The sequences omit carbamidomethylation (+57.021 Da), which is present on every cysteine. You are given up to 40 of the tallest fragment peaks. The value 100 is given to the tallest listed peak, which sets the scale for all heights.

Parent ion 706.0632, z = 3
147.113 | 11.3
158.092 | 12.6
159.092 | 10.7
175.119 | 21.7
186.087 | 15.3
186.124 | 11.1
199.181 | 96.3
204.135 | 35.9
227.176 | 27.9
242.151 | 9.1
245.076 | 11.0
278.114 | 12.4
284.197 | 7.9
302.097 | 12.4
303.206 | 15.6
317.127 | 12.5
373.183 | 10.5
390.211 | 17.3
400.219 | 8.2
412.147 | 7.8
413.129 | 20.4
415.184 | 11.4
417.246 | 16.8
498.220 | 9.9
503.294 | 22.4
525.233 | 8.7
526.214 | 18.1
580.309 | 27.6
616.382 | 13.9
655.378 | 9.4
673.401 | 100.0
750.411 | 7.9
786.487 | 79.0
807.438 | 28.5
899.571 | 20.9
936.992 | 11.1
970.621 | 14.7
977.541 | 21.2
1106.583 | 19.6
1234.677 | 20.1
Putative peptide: IIQGEDLLKEGLGGIYNVGK
Confidence: almost certain
Not ruled out: n/a
Molecular formula: C95H158N24O30
Theoretical neutral mass: 2115.1576 Da
Precursor error: +4.8 ppm
Explained intensity: 53%
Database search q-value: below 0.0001
Precursor neutral mass: 2115.168 Da
Annotation:
147.113 | 11.3 (y1)
158.092 | 12.6 (QG-CO internal)
159.092 | 10.7 (?)
175.119 | 21.7 (?)
186.087 | 15.3 (QG internal)
186.124 | 11.1 (y2-H2O)
199.181 | 96.3 (a2)
204.135 | 35.9 (y2)
227.176 | 27.9 (b2)
242.151 | 9.1 (IQ internal)
245.076 | 11.0 (ED internal)
278.114 | 12.4 (YN internal)
284.197 | 7.9 (?)
302.097 | 12.4 (GED internal)
303.206 | 15.6 (y3)
317.127 | 12.5 (?)
373.183 | 10.5 (?)
390.211 | 17.3 (?)
400.219 | 8.2 (y4-NH3)
412.147 | 7.8 (?)
413.129 | 20.4 (?)
415.184 | 11.4 (GEDL internal)
417.246 | 16.8 (y4)
498.220 | 9.9 (?)
503.294 | 22.4 (?)
525.233 | 8.7 (?)
526.214 | 18.1 (?)
580.309 | 27.6 (y5)
616.382 | 13.9 (?)
655.378 | 9.4 (b12++)
673.401 | 100.0 (?)
750.411 | 7.9 (y7)
786.487 | 79.0 (?)
807.438 | 28.5 (y8)
899.571 | 20.9 (?)
936.992 | 11.1 (y18-NH3++)
970.621 | 14.7 (?)
977.541 | 21.2 (y10)
1106.583 | 19.6 (y11)
1234.677 | 20.1 (y12)

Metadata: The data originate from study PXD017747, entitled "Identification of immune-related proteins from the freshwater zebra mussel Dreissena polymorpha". The sample under study is from Dreissena polymorpha. The peptides result from digestion with trypsin. Mass spectrometer used: Q Exactive HF.